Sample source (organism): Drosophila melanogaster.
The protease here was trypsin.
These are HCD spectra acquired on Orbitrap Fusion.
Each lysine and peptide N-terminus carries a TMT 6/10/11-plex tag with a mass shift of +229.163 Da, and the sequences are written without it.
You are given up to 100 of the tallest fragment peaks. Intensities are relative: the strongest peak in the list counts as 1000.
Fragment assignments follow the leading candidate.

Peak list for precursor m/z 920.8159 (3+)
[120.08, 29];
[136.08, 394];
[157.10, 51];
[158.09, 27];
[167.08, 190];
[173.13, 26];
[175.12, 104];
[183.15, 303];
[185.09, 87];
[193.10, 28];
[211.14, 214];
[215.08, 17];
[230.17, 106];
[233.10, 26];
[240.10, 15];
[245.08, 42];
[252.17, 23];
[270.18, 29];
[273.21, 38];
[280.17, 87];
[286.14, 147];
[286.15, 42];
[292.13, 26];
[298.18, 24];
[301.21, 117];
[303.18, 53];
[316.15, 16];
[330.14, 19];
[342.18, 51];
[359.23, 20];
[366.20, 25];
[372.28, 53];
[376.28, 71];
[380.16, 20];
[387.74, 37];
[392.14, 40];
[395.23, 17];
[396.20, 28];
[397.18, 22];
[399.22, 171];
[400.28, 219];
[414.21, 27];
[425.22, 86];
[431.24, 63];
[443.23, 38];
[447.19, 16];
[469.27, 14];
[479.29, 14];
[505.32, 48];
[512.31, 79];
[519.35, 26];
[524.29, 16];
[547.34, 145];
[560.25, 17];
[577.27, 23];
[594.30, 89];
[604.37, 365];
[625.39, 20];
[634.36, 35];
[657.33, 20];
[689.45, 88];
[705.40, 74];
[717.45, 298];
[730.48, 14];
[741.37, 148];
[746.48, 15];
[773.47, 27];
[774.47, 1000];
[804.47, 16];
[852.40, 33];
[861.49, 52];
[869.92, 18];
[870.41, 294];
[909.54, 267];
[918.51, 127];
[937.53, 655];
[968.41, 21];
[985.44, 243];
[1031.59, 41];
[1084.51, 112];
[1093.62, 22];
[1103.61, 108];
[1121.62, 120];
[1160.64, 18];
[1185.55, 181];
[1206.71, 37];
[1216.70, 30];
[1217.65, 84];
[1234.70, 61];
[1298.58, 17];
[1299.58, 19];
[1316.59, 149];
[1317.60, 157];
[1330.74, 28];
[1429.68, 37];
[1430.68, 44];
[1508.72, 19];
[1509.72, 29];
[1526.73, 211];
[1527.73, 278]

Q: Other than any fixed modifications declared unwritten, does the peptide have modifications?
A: None to report.

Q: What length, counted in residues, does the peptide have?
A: Its length is 22 residues.

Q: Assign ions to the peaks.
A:
mz,ion
175.12,y1 +R
303.18,y2 +Q
431.24,y3 +Q
594.30,y4 +Y
741.37,y5 +F
870.41,y6 +E
985.44,y7 +D
1084.51,y8 +V
1185.55,y9 +T
1316.59,y10 +M
1429.68,y11 +I
1526.73,y12 +P
301.21,b1 +A
400.28,b2 +V
547.34,b3 +F
604.37,b4 +G
717.45,b5 +L
774.47,b6 +G
937.53,b7 +Y
1121.62,b9 +PS
1234.70,b10 +L
158.09,y1-NH3
286.15,y2-NH3
414.21,y3-NH3
577.27,y4-NH3
852.40,y6-H2O
968.41,y7-NH3
1298.58,y10-H2O
1508.72,y12-H2O
1103.61,b9-H2O
1216.70,b10-H2O
273.21,a1
372.28,a2
519.35,a3
689.45,a5
746.48,a6
909.54,a7
1093.62,a9
1206.71,a10
157.10,internal PS-CO
167.08,internal PS-H2O
183.15,internal LP-CO
185.09,internal PS
211.14,internal LP
215.08,internal MT-H2O
233.10,internal MT
245.08,internal DE
280.17,internal PSL-H2O
292.13,internal YQ
298.18,internal PSL
316.15,internal TVD
342.18,internal PIM
392.14,internal DEF
395.23,internal PSLP
443.23,internal PIMT
447.19,internal MTVD
657.33,internal PIMTVD
120.08,immonium F
136.08,immonium Y
230.17,tag ion
1299.58,y10-H2O 13C
1317.60,y10 13C
1430.68,y11 13C
1509.72,y12-H2O 13C
1527.73,y12 13C

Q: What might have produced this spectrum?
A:
  AVFGLGYPSLPIMTVDEFYQQR 99%

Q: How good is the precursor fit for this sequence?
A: The calculated m/z is 920.8138, so the error is +2.3 ppm.